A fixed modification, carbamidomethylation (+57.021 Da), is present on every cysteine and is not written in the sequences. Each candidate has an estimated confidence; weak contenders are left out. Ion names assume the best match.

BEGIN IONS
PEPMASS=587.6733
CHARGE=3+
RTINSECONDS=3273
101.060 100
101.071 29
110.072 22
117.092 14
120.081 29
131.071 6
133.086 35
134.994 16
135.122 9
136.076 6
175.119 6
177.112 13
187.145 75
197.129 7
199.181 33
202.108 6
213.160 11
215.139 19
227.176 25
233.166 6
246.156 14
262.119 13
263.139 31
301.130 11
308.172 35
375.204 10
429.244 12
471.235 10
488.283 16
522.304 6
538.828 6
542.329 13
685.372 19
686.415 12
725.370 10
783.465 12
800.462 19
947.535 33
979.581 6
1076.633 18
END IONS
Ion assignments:
  429.244 y3
  542.329 y4
  783.465 y6
  979.581 y8
  1076.633 y9
  538.828 y9(2+)
  215.139 b2
  522.304 b5
  685.372 b6
  135.122 y1-H2O
  197.129 b2-H2O
  187.145 a2
  308.172 int(VAH)
  471.235 int(VAHY)
  101.071 Q immonium
  110.072 H immonium
  120.081 F immonium
  136.076 Y immonium
ID: TLVAHYPPVQILFEK(+6.02) [confident]
Modified residues: a heavy SILAC label on K15
Molecular formula: C79[13C]6H131N19O21
Calculated mass: 1759.9968 Da
Precursor error: +0.7 ppm
Cleavages seen: 7 of 14
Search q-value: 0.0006
Protein match: DNA mismatch repair protein Msh6 (Msh6, P54276)
Species: Mus musculus
Precursor neutral mass: 1759.998 Da

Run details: Taxon: Mus musculus. Recorded for this sample: material: embryonic stem cells; silac mix: Tet1 FLAG IP (light) vs empty vector IP (heavy). Digestion enzyme: trypsin. Setup: LTQ Orbitrap Velos, HCD.